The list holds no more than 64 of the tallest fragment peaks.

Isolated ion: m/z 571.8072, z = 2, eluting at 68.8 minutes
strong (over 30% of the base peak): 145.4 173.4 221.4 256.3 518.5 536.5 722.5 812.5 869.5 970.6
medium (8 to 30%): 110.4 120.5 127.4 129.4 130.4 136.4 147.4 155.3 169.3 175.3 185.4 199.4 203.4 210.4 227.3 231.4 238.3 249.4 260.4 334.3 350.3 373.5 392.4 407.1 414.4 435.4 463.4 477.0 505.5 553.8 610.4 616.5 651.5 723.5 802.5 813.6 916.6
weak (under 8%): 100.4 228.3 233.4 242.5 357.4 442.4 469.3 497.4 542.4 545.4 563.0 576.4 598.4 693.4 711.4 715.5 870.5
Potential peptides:
1. ATTFADYLLK	99%
Modifications: none
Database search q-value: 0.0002
Precursor neutral mass: 1141.600 Da
Order not shown by the fragments: A1-T2
Peak annotations: immonium F at 120.5, immonium Y at 136.4, a2 at 145.4, y1 at 147.4, b2-H2O at 155.3, b2 at 173.4, y2-H2O at 242.5, b3-H2O at 256.3, y2 at 260.4, y3 at 373.5, y7^2 at 435.4, y4-H2O at 518.5, y4 at 536.5, prec-H2O^2 at 563.0, y5 at 651.5, y6 at 722.5, y6 isotope at 723.5, y7 at 869.5, y7 isotope at 870.5, y8 at 970.6

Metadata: Sample details: organism: Salmonella enterica serovar Typhimurium; material: cells; medium: M9CA medium with glucose. Digestion: trypsin. MS instrument: Orbitrap Fusion Lumos. Fragment masses are of low resolution, good to about 0.5 m/z.